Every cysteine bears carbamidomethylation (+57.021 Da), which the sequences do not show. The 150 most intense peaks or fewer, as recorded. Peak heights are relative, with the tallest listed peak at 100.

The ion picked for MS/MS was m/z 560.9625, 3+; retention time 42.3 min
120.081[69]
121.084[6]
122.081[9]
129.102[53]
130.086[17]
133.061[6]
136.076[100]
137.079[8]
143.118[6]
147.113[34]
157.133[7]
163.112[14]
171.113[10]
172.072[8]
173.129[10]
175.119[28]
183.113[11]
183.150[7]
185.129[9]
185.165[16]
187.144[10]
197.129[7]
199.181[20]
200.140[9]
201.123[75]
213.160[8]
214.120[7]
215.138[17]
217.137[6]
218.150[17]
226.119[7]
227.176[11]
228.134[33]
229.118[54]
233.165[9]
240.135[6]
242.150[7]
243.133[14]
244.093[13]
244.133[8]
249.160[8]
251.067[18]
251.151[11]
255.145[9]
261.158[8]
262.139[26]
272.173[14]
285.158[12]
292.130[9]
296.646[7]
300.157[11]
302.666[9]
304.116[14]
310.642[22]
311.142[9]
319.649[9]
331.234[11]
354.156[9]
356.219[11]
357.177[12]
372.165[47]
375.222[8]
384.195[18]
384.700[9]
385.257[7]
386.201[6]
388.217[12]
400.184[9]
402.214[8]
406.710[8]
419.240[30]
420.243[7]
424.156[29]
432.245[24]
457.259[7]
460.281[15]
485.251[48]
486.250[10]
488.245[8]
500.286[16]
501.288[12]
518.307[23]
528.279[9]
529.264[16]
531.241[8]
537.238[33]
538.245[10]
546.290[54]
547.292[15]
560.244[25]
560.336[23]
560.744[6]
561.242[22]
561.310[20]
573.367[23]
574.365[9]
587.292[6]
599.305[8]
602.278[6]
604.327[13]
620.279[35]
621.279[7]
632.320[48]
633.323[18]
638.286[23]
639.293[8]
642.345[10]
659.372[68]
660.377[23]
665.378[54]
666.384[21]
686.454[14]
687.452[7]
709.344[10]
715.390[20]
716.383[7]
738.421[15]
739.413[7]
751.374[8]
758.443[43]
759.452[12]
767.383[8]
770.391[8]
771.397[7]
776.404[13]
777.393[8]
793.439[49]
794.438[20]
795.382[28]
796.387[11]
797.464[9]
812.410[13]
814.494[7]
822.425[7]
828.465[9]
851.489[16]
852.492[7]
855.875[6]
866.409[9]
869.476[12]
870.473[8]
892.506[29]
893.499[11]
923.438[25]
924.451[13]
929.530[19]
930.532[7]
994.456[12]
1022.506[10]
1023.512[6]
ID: SFHIFYQVLNGLDK (high)
Mods: none; Molecular formula: C80H117N19O21; Monoisotopic mass: 1679.8671 Da; Error: -0.9 ppm; Bonds covered: 11 of 13
Peak annotations:
- y1, 147.113
- y2, 262.139
- y3, 375.222
- y4, 432.245
- y5, 546.290
- y6, 659.372
- y7, 758.443
- b3, 372.165
- b4, 485.251
- b4^2, 243.133
- b5, 632.320
- b6, 795.382
- b7, 923.438
- b8, 1022.506
- y1-H2O, 129.102
- y1-NH3, 130.086
- y2-H2O, 244.133
- y5-H2O, 528.279
- y5-NH3, 529.264
- y6-NH3, 642.345
- y8-NH3, 869.476
- b3-H2O, 354.156
- a5, 604.327
- a6, 767.383
- internal NGLD, 400.184
- F immonium, 120.081
- Y immonium, 136.076
- F immonium iso1, 121.084
- Y immonium iso1, 137.079
- b4 iso1, 486.250
- y5 iso1, 547.292
- b5 iso1, 633.323
- y6 iso1, 660.377
- y7 iso1, 759.452
- b6 iso1, 796.387
- y8-NH3 iso1, 870.473
- b8 iso1, 1023.512
Another precursor seems to contribute: DIVQFVPFR, charge 2, m/z 560.81; its peaks: y1 175.119, b2 229.118, y3 419.240, y4 518.307, y5 665.378, y6 793.439, y7 892.506

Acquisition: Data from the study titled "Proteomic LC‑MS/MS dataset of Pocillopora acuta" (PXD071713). Sampled organism(s): Pocillopora acuta. The study asks which coral proteins change at the onset of metamorphosis, from swimming planula to the metamorphosis-committed settler (stage 4). Pools of larvae from distinct brooding Pocillopora acuta parent colonies were sampled at both stages to consider maternal carry-over effects. Sample conditions: material: whole larvae (pool of 10); time: stage 4 settler. The digesting enzyme was trypsin. The mass spectrometer used was Q Exactive HF, with HCD as the fragmentation method.